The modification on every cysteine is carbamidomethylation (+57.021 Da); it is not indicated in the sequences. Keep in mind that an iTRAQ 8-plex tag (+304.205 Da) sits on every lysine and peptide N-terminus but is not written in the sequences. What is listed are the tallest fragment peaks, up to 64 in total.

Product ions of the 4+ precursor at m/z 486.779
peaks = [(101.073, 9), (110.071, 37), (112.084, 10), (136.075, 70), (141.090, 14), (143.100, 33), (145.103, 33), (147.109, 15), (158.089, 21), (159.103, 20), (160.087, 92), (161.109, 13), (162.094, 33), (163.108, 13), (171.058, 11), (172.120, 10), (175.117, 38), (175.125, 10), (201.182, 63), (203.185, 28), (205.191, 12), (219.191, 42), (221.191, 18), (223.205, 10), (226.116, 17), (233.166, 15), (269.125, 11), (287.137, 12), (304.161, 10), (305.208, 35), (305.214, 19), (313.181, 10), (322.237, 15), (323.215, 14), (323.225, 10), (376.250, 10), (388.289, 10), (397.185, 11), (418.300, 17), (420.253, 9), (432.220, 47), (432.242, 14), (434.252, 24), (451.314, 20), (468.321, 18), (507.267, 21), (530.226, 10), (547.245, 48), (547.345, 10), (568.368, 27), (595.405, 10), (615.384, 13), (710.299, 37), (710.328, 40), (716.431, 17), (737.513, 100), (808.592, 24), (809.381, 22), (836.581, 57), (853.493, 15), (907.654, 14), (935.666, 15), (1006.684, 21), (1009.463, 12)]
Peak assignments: y1 at 175.117; y2 at 304.161; y3 at 432.220; y4 at 547.245; y5 at 710.299; y6 at 809.381; y8 at 1009.463; b1 at 737.513; b2 at 836.581; b3 at 935.666; b3++ at 468.321; b4 at 1006.684; b5++ at 568.368; y1-NH3 at 158.089; y2-NH3 at 287.137; y4-NH3 at 530.226; a2 at 808.592; a3 at 907.654; imm Y at 136.075; intact tag at 305.214
Hits:
  KVVAEVYDQER (high)
Mods: only the fixed ones
Share of listed intensity explained: 41%
Backbone bonds with an ion: 10 of 10
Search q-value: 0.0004
Source protein: Poly(U)-binding-splicing factor PUF60 (Puf60, Q3UEB3)
Residues: 546-556
Taxon: Mus musculus
Precursor neutral mass: 1943.087 Da
Order not shown by the fragments: none

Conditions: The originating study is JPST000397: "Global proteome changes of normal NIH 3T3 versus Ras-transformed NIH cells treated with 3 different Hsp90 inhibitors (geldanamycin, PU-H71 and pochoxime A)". The sample material stems from Mus musculus. Proteolysis was carried out with trypsin. Acquisition was done on TripleTOF 5600.